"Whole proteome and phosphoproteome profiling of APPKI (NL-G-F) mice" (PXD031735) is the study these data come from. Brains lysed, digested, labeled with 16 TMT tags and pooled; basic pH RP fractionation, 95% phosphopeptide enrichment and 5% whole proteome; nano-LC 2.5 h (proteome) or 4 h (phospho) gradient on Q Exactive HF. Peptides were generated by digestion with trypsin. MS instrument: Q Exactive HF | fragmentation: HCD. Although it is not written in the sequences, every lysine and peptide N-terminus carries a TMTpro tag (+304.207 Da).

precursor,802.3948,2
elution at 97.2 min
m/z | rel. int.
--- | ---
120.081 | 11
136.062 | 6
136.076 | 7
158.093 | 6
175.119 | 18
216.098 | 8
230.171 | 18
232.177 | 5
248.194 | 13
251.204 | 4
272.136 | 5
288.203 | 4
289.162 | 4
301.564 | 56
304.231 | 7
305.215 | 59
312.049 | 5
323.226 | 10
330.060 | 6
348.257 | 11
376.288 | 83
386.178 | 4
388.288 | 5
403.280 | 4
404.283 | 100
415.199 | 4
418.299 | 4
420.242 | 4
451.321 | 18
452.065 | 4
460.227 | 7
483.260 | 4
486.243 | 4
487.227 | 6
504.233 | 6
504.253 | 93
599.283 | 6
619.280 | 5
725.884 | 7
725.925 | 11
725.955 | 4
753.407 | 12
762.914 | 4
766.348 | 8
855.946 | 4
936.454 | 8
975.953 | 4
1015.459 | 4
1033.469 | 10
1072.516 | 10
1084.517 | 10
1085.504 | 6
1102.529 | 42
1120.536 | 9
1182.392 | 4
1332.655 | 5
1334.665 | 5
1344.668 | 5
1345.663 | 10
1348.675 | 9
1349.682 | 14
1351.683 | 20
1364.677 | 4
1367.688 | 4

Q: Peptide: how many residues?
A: Its length is 11 residues.

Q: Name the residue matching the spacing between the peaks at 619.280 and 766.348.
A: The match is phenylalanine (F): gap 147.068, residue mass 147.068.

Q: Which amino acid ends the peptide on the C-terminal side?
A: It is arginine (R).

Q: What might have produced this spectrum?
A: VPS(+79.97)GLFDTNNR (99%)

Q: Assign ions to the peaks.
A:
175.119 → y(1)+
289.162 → y(2)+
504.253 → y(4)+
619.280 → y(5)+
766.348 → y(6)+
936.454 → y(8)+
404.283 → b(1)+
158.093 → y(1)-NH3+
272.136 → y(2)-NH3+
386.178 → y(3)-NH3+
486.243 → y(4)-H2O+
487.227 → y(4)-NH3+
1102.529 → y(10)-H3PO4+
376.288 → a(1)+
753.407 → precursor-H3PO4++
216.098 → internal TN
120.081 → Imm-F
305.215 → tag ion